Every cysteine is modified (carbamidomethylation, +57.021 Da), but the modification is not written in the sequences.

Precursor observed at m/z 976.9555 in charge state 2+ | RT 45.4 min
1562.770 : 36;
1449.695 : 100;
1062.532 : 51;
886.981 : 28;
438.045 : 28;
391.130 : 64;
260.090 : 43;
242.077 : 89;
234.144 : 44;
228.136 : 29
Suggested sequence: DSGMINCLMEK(bio)LTSK [speculative]
What each peak is:
234.144  y2
1062.532  y7
1449.695  y10
1562.770  y11
260.090  b3
391.130  b4
242.077  b3-H2O
228.136  int. IN

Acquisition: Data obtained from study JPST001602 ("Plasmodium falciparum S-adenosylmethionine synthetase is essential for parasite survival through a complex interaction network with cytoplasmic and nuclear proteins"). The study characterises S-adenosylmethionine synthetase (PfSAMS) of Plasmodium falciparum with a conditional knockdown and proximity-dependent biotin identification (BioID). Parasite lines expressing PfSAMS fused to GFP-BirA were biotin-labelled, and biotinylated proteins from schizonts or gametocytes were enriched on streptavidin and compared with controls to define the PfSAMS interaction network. Experimental condition: organism: Plasmodium falciparum; strain: NF54; extract: streptavidin pull-down of biotinylated proteins; method: nanoLC-MS/MS Orbitrap Exploris 480 DDA positive mode. The peptides come from proteins digested with trypsin. Peptides were fragmented with HCD.